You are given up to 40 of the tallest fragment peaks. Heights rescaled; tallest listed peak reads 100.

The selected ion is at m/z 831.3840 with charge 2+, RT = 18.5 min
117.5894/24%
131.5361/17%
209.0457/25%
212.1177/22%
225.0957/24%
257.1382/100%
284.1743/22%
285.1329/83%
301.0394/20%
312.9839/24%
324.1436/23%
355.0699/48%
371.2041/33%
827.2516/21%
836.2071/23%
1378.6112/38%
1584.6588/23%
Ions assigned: 284.17 y2 +HK, 371.20 y3 +S, 285.13 b2 +HF, 1378.61 b12, 324.14 b3-H2O, 257.14 a2
Proposed sequence: HFGTQTQYDNVSHK 0.60
Observed mass: 1660.753 Da

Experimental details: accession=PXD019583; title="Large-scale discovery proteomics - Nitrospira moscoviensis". The sample originates from Nitrospira moscoviensis. Experimental condition: run type: fraction series; strain: M-1; genome: NZ_CP011801.1; material: cells; medium: NOB mineral salts medium with nitrite; setting: membrane bioreactor, steady state; extract: soluble protein fraction, high pH reversed-phase fractionated; fraction: high pH fraction 3. Digestion was done with trypsin. Tandem mass spectra were obtained on Q Exactive.